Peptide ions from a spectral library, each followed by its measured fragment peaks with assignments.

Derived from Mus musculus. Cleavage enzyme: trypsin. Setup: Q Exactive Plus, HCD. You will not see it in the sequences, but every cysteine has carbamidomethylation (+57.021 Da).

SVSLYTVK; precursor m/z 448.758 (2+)
710.407 0.29 <y(6)>
692.397 0.02 <y(6)-H2O>
634.321 0.03
623.373 0.03 <y(5)>
557.340 0.05
546.291 0.04
518.294 0.02
510.292 0.09 <y(4)>
492.280 0.02 <y(4)-H2O>
465.234 0.06 <int. SLYT>
396.209 0.02
364.186 0.04 <int. SLY>
347.228 0.08 <y(3)>
346.175 0.02 <int. SLY-H2O>
279.173 0.05
265.118 0.03 <int. YT>
247.108 0.03 <int. YT-H2O>
246.181 0.07 <y(2)>
246.156 0.02
201.123 0.06 <int. SL>
187.144 0.03
187.107 0.16 <b(2)>
175.119 0.05
173.128 0.06 <int. SL-CO>
159.113 1.00 <a(2)>
147.113 0.10 <y(1)>
136.076 0.10 <imm(Y)>
130.086 0.04 <y(1)-NH3>
129.102 0.08 <y(1)-H2O>
120.081 0.12
114.091 0.07
110.071 0.04
101.071 0.02
87.056 0.07
86.097 0.27 <imm(L/I)>
84.081 0.09 <imm(K-NH3)>
84.045 0.04
74.061 0.03 <imm(T)>
72.081 0.24 <imm(V)>
70.066 0.10
Confidence in the match: 99%

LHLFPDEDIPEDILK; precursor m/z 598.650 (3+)
1027.567 0.09
967.450 0.40 <b(8)>
935.578 0.09
880.498 0.06
783.530 0.14
743.398 0.08
723.380 0.08 <b(6)>
714.404 1.00 <y(6)>
612.355 0.24
611.350 0.24
568.299 0.18 <int. PEDIL>
540.299 0.09
537.313 0.16
511.303 0.34 <b(4)>
457.157 0.25 <int. PDED>
455.210 0.39 <int. EDIP>
427.217 0.26
426.214 0.09
364.234 0.52 <b(3)>
357.705 0.30 <y(6)++>
342.129 0.48 <int. PDE>
251.150 0.41 <b(2)>
233.164 0.08
227.103 0.08
215.140 0.07
213.086 0.08
211.143 0.29
201.123 0.20
197.128 0.18
187.144 0.07 <y(3)++>
185.164 0.07
183.149 0.22
175.119 0.19
171.113 0.07
169.133 0.16
147.112 0.31 <y(1)>
143.117 0.30
136.076 0.25
130.086 0.19 <y(1)-NH3>
129.102 0.54 <y(1)-H2O>
Confidence in the match: 99%

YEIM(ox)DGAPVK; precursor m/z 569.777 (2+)
1001.452 0.11
925.466 0.25
867.418 0.12
846.433 0.13 <y(8)>
828.423 0.11 <y(8)-H2O>
805.402 0.21
782.440 0.17 <y(8)-CH4SO>
686.322 0.20
669.355 0.11 <y(7)-CH4SO>
603.341 0.12
586.319 0.15 <y(6)>
541.344 0.18
539.258 0.18
511.768 0.20
488.318 0.10
471.289 0.14 <y(5)>
463.243 0.14
343.234 0.28 <y(3)>
293.113 0.31 <b(2)>
265.118 0.44 <a(2)>
244.165 0.33
230.113 0.16
205.064 0.11
175.118 0.38
169.133 0.12
147.112 0.42 <y(1)>
143.081 0.11
136.076 0.84 <imm(Y)>
133.043 0.16
130.086 0.16 <y(1)-NH3>
129.102 0.51 <y(1)-H2O>
120.081 0.47
115.087 0.12
110.071 0.39
102.055 0.20 <imm(E)>
101.071 0.18
97.727 0.12
86.097 1.00 <imm(L/I)>
84.081 0.37 <imm(K-NH3)>
84.045 0.23 <imm(E-H2O)>
Confidence in the match: 99%

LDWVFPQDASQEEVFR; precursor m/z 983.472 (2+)
1452.661 0.28 <y(12)>
1377.686 0.10
1359.701 0.06
1336.638 0.05
1305.609 1.00 <y(11)>
1236.610 0.11
1235.597 0.10
1218.650 0.06
1210.555 0.06
1148.069 0.12
1136.532 0.28
1080.503 0.14 <y(9)>
1049.472 0.14
1024.471 0.06
965.459 0.17 <y(8)>
894.424 0.13 <y(7)>
861.403 0.13
712.331 0.06
661.330 0.11 <b(5)>
653.305 0.11 <y(11)++>
625.324 0.05
541.370 0.06
512.235 0.10
510.288 0.11
415.197 0.25 <b(3)>
397.208 0.06
376.187 0.05 <int. EVF>
284.123 0.17
261.159 0.06
229.118 0.13 <b(2)>
226.118 0.10 <int. PQ>
215.139 0.12
204.086 0.13
201.123 0.12 <a(2)>
197.128 0.11
175.119 0.19 <y(1)>
159.091 0.40 <imm(W)>
147.113 0.11
138.055 0.15
136.075 0.32
Confidence in the match: 99%

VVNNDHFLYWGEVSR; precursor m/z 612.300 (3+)
1156.578 0.44 <y(9)>
1023.553 0.20
1009.506 0.65 <y(8)>
996.482 0.23
939.472 0.18 <b(8)>
896.425 0.58 <y(7)>
877.520 0.15
876.499 0.28
826.382 0.20 <b(7)>
819.381 0.34 <y(13)++ 13C>
818.878 0.22 <y(13)++>
810.361 0.15 <y(13)-NH3++>
775.436 0.35
768.372 0.21
767.361 0.20
741.331 0.14
733.363 0.79 <y(6)>
688.404 0.63
657.358 0.16
628.246 0.21
597.264 0.23
547.283 1.00 <y(5)>
526.237 0.20
496.215 0.19
361.219 0.25 <y(3)>
342.202 0.24
227.175 0.18
201.123 0.15
201.087 0.30
199.180 0.30
199.144 0.19 <b(2)>
187.144 0.27
175.119 0.33 <y(1)>
173.092 0.33
171.149 0.70 <a(2)>
166.086 0.20
159.091 0.51 <imm(W)>
147.113 0.22
136.076 0.46 <imm(Y)>
129.102 0.34
Confidence in the match: 99%